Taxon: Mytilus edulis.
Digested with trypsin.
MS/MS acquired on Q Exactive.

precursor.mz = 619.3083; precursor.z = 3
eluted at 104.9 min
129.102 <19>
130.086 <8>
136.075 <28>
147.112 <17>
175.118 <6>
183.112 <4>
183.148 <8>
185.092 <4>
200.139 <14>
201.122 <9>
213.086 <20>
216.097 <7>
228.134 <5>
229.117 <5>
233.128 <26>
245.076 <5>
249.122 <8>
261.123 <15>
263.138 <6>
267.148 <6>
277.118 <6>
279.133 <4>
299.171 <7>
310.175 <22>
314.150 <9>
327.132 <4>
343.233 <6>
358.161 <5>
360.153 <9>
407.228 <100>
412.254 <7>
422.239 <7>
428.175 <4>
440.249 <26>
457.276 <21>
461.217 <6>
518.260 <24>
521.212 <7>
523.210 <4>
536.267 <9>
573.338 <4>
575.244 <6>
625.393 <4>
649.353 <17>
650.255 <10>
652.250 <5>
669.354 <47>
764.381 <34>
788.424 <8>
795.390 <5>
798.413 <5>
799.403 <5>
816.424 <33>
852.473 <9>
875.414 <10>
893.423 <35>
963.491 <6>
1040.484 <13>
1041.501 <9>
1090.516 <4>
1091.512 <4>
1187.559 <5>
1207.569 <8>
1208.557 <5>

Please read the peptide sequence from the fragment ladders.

The precursor ion at m/z 619.3083 carries charge 3+, so its neutral mass is 1854.903 Da.

y series read C-terminus first; origin at water plus a proton (19.018):
y1 147.112: +128.094 = K
y2 310.175: +163.063 = Y
y3 407.228: +97.053 = P
y4 536.267: +129.039 = E
y5 649.353: +113.086 = L/I
y6 764.381: +115.028 = D
y7 893.423: +129.042 = E
y8 1040.484: +147.061 = F
y9 1187.559: +147.075 = F
Last y ion to whole peptide (MH+): 668.35 = residues not identified by this step

Take a proton (1.007) as the start and read the b series from the N-terminus:
b 343.233: +342.226 = residues not identified by this step
b 457.276: +114.043 = N
b 669.354: +212.078 = a gap that may be D + P (this step gives no order)
b 816.424: +147.070 = F
b 963.491: +147.067 = F
b 1207.569: +244.078 = a gap that may be D + E, or M(+15.99) + P (this step gives no order)

Sequence with mass gaps: [342.226]N[212.078]FFEDLEPYK. Mass does not tell L from I, so L stands for either.

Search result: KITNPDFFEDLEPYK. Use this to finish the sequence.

Gap 342.226 -> KIT (342.227)
Gap 212.078 -> PD (212.080)
Peptide mass: 1854.904 Da (calculated).

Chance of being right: 99%
Annotated peaks:
  129.102 y1-H2O
  130.086 y1-NH3
  136.075 Imm-Y
  147.112 y1
  185.092 internal-PD-CO
  201.122 internal-DL-CO
  213.086 internal-PD
  216.097 internal-TN
  229.117 internal-DL
  233.128 internal-PY-CO
  245.076 internal-ED
  249.122 internal-FE-CO
  261.123 internal-PY
  277.118 internal-FE
  310.175 y2
  327.132 internal-NPD
  343.233 b3
  358.161 internal-EDL
  360.153 internal-PDF
  407.228 y3
  428.175 internal-TNPD
  440.249 b4-NH3
  457.276 b4
  518.260 y4-H2O
  536.267 y4
  649.353 y5
  669.354 b6
  764.381 y6
  788.424 a7
  798.413 b7-H2O
  799.403 b7-NH3
  816.424 b7
  875.414 y7-H2O
  893.423 y7
  963.491 b8
  1040.484 y8
  1187.559 y9
  1207.569 b10